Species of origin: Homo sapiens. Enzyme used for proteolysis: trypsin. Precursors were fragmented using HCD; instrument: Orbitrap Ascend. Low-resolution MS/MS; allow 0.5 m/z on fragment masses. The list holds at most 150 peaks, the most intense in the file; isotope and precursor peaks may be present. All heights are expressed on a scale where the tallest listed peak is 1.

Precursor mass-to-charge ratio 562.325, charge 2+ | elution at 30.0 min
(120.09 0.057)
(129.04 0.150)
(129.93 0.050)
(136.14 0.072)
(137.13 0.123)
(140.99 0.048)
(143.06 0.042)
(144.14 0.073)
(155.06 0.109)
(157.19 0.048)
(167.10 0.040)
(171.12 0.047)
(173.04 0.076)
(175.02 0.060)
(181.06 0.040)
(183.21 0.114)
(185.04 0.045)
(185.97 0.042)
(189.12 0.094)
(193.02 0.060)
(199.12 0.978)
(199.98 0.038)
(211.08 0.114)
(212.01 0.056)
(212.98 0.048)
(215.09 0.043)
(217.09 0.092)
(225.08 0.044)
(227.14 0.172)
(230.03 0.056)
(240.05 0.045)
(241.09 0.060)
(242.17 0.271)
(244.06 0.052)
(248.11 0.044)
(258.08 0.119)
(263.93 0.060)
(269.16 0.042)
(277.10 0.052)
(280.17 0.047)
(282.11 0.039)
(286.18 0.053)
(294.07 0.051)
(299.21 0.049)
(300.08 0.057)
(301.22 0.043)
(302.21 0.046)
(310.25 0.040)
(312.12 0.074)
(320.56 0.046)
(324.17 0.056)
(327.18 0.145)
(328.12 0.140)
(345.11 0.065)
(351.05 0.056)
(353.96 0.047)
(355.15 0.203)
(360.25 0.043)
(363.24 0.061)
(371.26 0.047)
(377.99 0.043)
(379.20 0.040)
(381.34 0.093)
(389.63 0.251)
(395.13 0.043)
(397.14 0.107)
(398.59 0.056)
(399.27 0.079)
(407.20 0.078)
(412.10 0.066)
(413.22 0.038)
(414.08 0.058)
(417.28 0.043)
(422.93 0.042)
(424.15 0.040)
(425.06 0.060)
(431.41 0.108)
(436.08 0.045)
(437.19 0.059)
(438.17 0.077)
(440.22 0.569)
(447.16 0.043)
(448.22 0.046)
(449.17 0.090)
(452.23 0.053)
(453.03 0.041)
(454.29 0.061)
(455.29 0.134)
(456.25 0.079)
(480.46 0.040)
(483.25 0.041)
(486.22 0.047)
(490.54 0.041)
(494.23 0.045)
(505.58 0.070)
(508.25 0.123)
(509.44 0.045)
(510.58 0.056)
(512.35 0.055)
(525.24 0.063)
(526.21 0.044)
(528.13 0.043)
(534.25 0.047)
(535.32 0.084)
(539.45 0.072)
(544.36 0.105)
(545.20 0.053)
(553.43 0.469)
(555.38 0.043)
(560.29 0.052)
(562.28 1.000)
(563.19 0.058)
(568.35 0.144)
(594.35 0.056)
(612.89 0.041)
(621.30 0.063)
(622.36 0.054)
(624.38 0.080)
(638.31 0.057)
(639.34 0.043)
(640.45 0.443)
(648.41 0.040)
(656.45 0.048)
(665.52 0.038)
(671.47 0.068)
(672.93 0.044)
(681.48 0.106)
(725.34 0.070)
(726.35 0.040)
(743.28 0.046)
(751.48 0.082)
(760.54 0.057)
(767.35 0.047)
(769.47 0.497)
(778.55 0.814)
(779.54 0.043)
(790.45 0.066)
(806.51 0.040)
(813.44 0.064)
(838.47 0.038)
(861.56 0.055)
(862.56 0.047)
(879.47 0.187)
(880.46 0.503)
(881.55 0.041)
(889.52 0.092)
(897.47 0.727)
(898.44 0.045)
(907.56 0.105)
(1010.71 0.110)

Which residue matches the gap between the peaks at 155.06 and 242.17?
Spacing 87.11 -> serine (S), residue mass 87.03.

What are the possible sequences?
#1 LIQESPTLSK[Label:13C(6)15N(2)] (confidence 99%)

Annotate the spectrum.
y1-H2O 137.13
y1 155.06
a2 199.12
b2 227.14
y2 242.17
a3 327.18
y3 or b3 355.15
y8-H2O²⁺ 440.22
y8²⁺ 449.17
y5-H2O 535.32
y6 640.45
b7-H2O or y7-H2O 751.48
y7 769.47
y8-H2O 879.47
y8-NH3 880.46
y8-NH3+i 881.55
y8 897.47
y8+i 898.44
y9 1010.71

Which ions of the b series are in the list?
b2.

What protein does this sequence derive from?
Lysophospholipid acyltransferase 5 (LPCAT3, Q6P1A2), residues 400 to 409.